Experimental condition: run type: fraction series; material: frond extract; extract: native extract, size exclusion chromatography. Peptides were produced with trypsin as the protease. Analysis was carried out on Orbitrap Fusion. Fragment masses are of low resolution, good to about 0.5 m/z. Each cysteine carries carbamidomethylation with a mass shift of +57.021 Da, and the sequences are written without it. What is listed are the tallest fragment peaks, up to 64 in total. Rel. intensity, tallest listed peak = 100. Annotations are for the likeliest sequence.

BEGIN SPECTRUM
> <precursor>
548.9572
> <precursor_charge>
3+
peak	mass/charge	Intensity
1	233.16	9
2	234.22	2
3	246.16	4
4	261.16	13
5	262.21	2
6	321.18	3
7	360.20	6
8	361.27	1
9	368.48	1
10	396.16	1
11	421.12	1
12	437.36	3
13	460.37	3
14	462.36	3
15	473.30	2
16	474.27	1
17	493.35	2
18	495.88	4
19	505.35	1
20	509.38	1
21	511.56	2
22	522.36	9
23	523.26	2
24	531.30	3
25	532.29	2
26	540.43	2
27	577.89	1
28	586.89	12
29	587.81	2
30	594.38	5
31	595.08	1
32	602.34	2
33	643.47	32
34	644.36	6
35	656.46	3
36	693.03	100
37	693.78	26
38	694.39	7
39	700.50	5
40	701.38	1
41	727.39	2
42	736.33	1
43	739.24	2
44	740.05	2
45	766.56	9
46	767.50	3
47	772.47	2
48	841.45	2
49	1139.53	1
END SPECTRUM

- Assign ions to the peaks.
  y2+ +AR at 246.16 | y7++ at 437.36 | y9++ +GL at 522.36 | y10++ +E at 586.89 | y11++ +I at 643.47 | y12++ +V at 693.03 | y12+++ at 462.36 | y13++ +F at 766.56 | b2+ +IF at 261.16 | b3+ +V at 360.20 | b4+ +I at 473.30 | b5+ +E at 602.34 | b7+ +GL at 772.47 | b12++ at 700.50 | a2+ at 233.16

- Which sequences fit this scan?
  IFVIEGLHPMFDAR - 99%

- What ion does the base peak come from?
  m/z 693.03 corresponds to y12++, i.e. the last 12 residues (VIEGLHPMFDAR), charge 2+.